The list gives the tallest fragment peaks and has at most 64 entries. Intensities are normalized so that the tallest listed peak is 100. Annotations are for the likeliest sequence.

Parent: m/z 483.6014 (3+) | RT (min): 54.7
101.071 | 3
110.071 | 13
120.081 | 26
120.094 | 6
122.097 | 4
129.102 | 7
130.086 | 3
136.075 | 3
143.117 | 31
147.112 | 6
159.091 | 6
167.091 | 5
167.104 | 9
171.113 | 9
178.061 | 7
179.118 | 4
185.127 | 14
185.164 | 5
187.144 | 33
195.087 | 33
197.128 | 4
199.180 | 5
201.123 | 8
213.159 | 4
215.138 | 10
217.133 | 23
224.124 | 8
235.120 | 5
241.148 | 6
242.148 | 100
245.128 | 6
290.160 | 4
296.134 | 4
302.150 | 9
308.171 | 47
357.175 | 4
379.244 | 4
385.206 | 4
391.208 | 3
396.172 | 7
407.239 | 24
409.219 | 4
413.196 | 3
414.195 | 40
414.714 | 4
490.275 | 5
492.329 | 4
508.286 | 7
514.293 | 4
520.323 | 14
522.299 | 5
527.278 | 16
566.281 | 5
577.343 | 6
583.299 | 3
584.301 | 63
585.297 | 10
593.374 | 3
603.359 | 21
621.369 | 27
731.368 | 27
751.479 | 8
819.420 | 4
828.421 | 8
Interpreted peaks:
185.127 y1
242.148 y2
357.175 y3
414.195 y4
527.278 y5
584.301 y6
731.368 y7
828.421 y8
414.714 y8^2
195.087 b2
308.171 b3
407.239 b4
520.323 b5
621.369 b6
290.160 b3-H2O
603.359 b6-H2O
167.091 a2
379.244 a4
492.329 a5
593.374 a6
143.117 GI-CO internal
171.113 GI internal
185.164 LV-CO internal
187.144 LT-CO internal
197.128 LT-H2O internal
213.159 LV internal
215.138 LT internal
217.133 PF-CO internal
245.128 PF internal
302.150 PFG internal
110.071 H immonium
120.081 F immonium
Likeliest peptide: GHLVLTPFGIGDGR(+10)
Estimated confidence: 0.99
Could also be: -
Mods: a heavy SILAC label on R14
Share of listed intensity explained: 79%
Bond coverage: 12 of 13
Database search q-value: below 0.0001
Protein match: Zinc finger protein 48 (ZNF48, Q96MX3)
Protein positions: 592-605
Protein's organism: Homo sapiens
Order taken from the database: G1-H2

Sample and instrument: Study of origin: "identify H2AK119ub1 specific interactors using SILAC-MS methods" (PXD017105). Material from Homo sapiens was analysed. Recorded for this sample: strain: HEK293T; material: nuclear extract pull-down; extract: mononucleosome pull-down, in-gel digest; bait: H2AK119ub1 mononucleosome and unmodified H2A mononucleosome mixed. Digestion enzyme: trypsin. The instrument was Q Exactive, and the fragmentation method was HCD.